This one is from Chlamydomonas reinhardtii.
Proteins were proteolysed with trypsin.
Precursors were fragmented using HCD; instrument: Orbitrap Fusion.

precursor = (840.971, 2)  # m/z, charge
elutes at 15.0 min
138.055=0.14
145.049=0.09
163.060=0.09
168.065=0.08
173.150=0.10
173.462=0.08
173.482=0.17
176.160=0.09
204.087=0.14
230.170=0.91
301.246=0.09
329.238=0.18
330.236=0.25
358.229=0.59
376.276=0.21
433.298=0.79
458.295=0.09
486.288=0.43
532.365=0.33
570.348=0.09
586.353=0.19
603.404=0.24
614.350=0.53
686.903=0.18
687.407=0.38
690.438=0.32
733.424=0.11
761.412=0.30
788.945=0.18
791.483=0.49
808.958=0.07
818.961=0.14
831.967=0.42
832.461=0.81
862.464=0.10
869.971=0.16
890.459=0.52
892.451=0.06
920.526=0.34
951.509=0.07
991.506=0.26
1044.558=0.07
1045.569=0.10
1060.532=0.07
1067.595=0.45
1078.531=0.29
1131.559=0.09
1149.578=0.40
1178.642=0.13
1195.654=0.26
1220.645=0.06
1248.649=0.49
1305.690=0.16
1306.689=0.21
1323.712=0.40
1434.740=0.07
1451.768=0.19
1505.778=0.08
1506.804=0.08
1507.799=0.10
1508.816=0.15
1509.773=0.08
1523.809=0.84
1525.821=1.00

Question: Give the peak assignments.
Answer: y1 at 376.276 | y2 at 433.298 | y3 at 532.365 | y4 at 603.404 | y5 at 690.438 | y6 at 791.483 | y7 at 920.526 | y8 at 1067.595 | y9 at 1195.654 | y10 at 1323.712 | b1 at 358.229 | b2 at 486.288 | b3 at 614.350 | b4 at 761.412 | b5 at 890.459 | b6 at 991.506 | b7 at 1078.531 | b8 at 1149.578 | b9 at 1248.649 | y10-17 at 1306.689 | b7-18 at 1060.532 | b8-18 at 1131.559 | a1 at 330.236 | a2 at 458.295 | a3 at 586.353 | a4 at 733.424 | a5 at 862.464 | a9 at 1220.645 | prec-18(2+) at 831.967 | prec-17(2+) at 832.461 | whole tag at 230.170

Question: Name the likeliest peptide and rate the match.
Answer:
#1 [+229.1629]-QQQFETSAVGK[+229.1629]: 99%

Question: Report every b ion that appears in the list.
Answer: b1, b2, b3, b4, b5, b6, b7, b8 and b9.